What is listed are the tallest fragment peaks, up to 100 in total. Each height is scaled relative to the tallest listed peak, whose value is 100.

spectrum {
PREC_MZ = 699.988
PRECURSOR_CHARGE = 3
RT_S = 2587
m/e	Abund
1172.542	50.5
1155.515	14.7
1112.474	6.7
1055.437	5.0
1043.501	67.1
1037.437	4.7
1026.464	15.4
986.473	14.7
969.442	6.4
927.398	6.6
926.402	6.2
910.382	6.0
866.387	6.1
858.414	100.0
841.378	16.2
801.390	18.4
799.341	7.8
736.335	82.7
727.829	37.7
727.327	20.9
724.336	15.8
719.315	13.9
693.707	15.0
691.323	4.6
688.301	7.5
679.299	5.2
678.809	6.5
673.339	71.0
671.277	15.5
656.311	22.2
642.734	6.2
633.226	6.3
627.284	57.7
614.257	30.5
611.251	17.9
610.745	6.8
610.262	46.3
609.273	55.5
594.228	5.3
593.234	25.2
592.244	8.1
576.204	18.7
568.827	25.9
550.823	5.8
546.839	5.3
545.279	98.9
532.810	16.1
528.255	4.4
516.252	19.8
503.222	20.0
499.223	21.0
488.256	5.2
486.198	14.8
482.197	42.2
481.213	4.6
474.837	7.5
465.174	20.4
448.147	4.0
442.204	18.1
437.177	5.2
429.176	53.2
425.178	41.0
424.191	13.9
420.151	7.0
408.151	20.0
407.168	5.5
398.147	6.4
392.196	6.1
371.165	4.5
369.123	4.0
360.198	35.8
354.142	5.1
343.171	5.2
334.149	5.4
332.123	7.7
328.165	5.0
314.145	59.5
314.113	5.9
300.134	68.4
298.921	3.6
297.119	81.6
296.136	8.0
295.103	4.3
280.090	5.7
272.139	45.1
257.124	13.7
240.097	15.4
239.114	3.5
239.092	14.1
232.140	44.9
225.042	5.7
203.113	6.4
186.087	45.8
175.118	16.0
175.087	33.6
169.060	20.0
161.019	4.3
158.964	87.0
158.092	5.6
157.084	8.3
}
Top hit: QGQQGQPW[+15.9949]EGQGQQGQQGR [likely]
Neutral mass: 2096.942 Da
Labelled peaks:
ion	m/z
y8	858.414
y5	545.279
y13²⁺	736.335
b3-NH3	297.119
y6	673.339
internal PW[+15.9949]	300.134
y10	1043.501
b3	314.145
b6	627.284
b6-H2O	609.273
internal PW[+15.9949]E	429.176
y11	1172.542
b6-NH3	610.262
b2	186.087
internal PW[+15.9949]-CO	272.139
y2	232.140
b5-NH3	482.197
b4-NH3	425.178
y13-NH3²⁺	727.829
y3	360.198
internal PW[+15.9949]EGQ	614.257
y6-NH3	656.311
b5	499.223
y13-H2O²⁺	727.327
b2-NH3	169.060
y7	801.390
b4	442.204
y8-NH3	841.378
y1	175.118
b7	724.336
internal PW[+15.9949]EGQG	671.277
y10-NH3	1026.464
internal PW[+15.9949]EG	486.198
y11-NH3	1155.515
y9	986.473
b4-H2O	424.191
internal QQ	257.124
b3-H2O	296.136
internal W[+15.9949]E	332.123
b10	1112.474
b8 M+1	927.398
y12-H2O²⁺	678.809
y9-NH3	969.442
b8	926.402
internal W[+15.9949]E-H2O	314.113
a2	158.092
y4	488.256
y12-NH3²⁺	679.299
y3-NH3	343.171
b9-H2O	1037.437
b5-H2O	481.213
internal GQQG	371.165
y5-NH3	528.255

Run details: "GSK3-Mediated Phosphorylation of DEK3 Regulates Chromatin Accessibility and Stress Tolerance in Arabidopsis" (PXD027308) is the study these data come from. Sample organism: Arabidopsis thaliana. Digestion protease: trypsin. Which instrument and fragmentation? Q Exactive and HCD.